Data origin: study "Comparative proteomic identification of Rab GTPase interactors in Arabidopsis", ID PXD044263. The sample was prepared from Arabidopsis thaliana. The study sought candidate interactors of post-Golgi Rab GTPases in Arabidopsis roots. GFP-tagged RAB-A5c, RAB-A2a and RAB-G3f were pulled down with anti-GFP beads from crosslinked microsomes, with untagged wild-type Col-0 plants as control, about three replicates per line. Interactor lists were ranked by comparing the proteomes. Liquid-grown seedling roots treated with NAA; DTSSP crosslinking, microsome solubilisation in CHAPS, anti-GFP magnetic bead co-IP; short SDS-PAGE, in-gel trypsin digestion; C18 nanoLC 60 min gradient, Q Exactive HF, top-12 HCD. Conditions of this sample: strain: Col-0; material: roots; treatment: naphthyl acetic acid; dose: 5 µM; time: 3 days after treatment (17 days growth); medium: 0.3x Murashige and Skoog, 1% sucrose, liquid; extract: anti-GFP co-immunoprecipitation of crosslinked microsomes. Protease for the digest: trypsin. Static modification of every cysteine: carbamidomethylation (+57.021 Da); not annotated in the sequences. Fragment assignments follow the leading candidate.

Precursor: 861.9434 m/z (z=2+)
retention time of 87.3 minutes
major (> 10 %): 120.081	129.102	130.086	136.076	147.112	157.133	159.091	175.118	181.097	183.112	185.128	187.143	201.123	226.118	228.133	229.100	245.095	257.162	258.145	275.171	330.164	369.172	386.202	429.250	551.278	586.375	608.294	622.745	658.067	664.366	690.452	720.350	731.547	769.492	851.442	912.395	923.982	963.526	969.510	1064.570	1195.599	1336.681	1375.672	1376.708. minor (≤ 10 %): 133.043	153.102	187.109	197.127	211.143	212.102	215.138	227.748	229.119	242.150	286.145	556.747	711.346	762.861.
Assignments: {"120.081": "immonium F", "129.102": "y1-H2O+", "130.086": "y1-NH3+", "147.112": "y1+", "157.133": "a2+", "185.128": "b2+", "187.143": "TL-CO internal", "197.127": "VP internal", "201.123": "LD-CO internal", "215.138": "TL internal", "229.119": "LD internal", "245.095": "PM[Oxidation] internal", "257.162": "y2-H2O+", "258.145": "y2-NH3+", "275.171": "y2+", "330.164": "TLD internal", "386.202": "y3-H2O+", "551.278": "y4+", "664.366": "y5+", "711.346": "y12-H2O++", "720.350": "y12++", "963.526": "y8+", "1064.570": "y9+", "1195.599": "y10+"}
Putative IDs: {"ALVPM[Oxidation]MTLDALFEQK": 0.99}
Calculated mass: 1721.8732 Da
Mass error: -0.6 ppm
Intensity explained: 59%
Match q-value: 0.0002
From protein: Hypersensitive-induced response protein 4 (HIR4, Q9FHM7)
Order taken from the database: A1-L2, P4-M5, L8-A10, F12-E13